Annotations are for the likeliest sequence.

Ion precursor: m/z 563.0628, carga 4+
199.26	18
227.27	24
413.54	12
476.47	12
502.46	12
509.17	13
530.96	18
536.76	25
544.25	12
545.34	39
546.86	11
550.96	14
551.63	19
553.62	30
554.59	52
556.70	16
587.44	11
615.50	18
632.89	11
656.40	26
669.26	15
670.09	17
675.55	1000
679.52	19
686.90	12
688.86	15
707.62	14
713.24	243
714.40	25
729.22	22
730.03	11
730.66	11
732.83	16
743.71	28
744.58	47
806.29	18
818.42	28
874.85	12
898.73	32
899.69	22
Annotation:
227.27: b(2)
713.24: b(13)++
818.42: b(15)++
Best match: IIGAHFFSPAHVM[Oxidation]PLLEVVR
Chance of being right: 90%
PTMs: oxidation on M13
Chemical formula: C106H165N27O25S
Calculated mass: 2248.2191 Da
Mass error: +1.3 ppm
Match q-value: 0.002

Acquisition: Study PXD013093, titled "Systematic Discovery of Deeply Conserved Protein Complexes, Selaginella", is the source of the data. Organism: Selaginella moellendorffii. Recorded for this sample: run type: fraction series; material: green tissue; extract: native protein extract, size exclusion chromatography; fraction: SEC fraction 12. The protease here was trypsin. Tandem mass spectra were obtained on Orbitrap Fusion Lumos. MS2 resolution: low (0.5 m/z tolerance).